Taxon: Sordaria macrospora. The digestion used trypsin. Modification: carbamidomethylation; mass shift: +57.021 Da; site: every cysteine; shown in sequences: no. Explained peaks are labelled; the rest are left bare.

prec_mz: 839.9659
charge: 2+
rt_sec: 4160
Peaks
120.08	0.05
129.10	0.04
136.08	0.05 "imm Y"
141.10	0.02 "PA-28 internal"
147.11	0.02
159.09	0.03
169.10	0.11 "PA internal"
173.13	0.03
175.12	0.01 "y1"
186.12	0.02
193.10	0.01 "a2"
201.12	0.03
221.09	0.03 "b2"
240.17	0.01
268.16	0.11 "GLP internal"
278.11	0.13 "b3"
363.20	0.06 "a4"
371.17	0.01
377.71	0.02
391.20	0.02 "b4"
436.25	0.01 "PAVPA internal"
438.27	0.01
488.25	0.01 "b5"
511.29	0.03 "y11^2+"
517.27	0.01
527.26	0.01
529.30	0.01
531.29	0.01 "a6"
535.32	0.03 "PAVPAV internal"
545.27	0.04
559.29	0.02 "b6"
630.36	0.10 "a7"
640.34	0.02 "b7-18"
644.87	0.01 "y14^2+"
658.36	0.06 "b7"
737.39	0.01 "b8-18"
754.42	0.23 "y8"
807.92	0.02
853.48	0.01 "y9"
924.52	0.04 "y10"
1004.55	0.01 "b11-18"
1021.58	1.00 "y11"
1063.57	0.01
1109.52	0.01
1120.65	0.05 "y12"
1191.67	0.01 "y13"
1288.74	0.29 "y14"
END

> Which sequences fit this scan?
GYGLPAVPAVPPVGAASR (confident, 99%)

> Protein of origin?
Uncharacterized protein (SMACR_08461, A0A8S8ZEN4), residues 371 to 388.